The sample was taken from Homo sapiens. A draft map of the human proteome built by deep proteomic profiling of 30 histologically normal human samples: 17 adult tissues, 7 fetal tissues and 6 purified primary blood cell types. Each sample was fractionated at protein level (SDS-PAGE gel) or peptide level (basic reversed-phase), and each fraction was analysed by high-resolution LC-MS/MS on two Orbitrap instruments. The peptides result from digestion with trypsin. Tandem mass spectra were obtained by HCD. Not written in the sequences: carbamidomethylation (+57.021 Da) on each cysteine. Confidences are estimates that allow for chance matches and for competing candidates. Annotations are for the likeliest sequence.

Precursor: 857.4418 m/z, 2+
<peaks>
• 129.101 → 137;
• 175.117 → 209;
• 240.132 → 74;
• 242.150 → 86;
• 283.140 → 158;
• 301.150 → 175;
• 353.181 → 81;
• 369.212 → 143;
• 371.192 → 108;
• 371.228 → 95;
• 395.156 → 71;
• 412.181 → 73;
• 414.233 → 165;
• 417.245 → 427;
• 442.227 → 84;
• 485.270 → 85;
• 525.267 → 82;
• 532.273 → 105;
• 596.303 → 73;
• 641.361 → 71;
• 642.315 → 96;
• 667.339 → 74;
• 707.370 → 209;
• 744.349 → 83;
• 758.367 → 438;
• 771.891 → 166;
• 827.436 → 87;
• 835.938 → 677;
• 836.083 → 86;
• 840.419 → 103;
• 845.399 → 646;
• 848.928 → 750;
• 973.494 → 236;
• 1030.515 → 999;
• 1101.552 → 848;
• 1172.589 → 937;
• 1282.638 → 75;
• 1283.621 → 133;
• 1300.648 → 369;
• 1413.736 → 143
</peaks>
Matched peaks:
175.117 → y1
417.245 → y3
532.273 → y4
758.367 → y6
845.399 → y7
973.494 → y8
1030.515 → y9
1101.552 → y10
1172.589 → y11
1300.648 → y12
1413.736 → y13
707.370 → y13 2+
771.891 → y14 2+
301.150 → b2
414.233 → b3
1282.638 → y12-H2O
1283.621 → y12-NH3
642.315 → y12-NH3 2+
283.140 → b2-H2O
525.267 → b4-NH3
596.303 → b5-NH3
667.339 → b6-NH3
848.928 → p-NH3 2+
242.150 → int LQ
353.181 → int ELQ-H2O
371.192 → int ELQ
442.227 → int ELQA
Match: [+43.0058]-KELQAAGKSPEDLER, 0.99
Intensity explained: 82%
Observed mass: 1712.869 Da
Residues the ladder does not order: P10-E11, L13-E14